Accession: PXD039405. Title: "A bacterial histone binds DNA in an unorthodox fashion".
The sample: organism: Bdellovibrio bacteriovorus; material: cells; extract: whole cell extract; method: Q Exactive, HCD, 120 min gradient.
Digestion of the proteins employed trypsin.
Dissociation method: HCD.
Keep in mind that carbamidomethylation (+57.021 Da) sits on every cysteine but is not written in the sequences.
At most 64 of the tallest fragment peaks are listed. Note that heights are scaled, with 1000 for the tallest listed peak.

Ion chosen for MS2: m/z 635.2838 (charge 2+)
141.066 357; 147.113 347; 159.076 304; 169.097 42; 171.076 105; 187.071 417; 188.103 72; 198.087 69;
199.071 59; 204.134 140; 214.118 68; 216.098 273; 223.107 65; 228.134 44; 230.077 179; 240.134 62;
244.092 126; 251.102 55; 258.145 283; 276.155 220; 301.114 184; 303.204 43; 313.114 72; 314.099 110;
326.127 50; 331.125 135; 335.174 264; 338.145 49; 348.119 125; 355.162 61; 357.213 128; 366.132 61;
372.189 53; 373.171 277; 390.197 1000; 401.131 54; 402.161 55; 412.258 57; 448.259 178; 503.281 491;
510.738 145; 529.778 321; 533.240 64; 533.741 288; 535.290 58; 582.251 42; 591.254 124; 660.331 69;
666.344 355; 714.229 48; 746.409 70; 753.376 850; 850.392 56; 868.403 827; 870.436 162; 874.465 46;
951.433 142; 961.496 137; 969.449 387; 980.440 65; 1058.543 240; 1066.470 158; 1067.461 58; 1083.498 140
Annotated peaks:
  147.113 y1
  159.076 a2
  187.071 b2
  188.103 internal-NT-28
  198.087 internal-NT-18
  216.098 internal-NT
  223.107 internal-SY-28
  228.134 internal-IN
  230.077 internal-DN
  244.092 internal-NE
  251.102 internal-SY
  258.145 y2-18
  276.155 y2
  301.114 b3
  313.114 internal-DNT-18
  331.125 internal-DNT
  372.189 y3-18
  373.171 y3-17
  390.197 y3
  402.161 b4
  503.281 y4
  533.240 y9-18^2+
  533.741 y9-17^2+
  591.254 y10-17^2+
  666.344 y5
  753.376 y6
  850.392 y7-18
  868.403 y7
  951.433 y8-18
  969.449 y8
  1066.470 y9-17
  1083.498 y9
Leading candidate: ADNTDSYINEK
Certainty: very high
Alternatives: none in contention
Modified residues: none | Chemical formula: C52H80N14O23 | Mass error: +0.8 ppm | Matched intensity: 70% | Bond coverage: 9 of 10 | From protein: Glycine--tRNA ligase (glyQS, Q6MNT9) | Protein's organism: Bdellovibrio bacteriovorus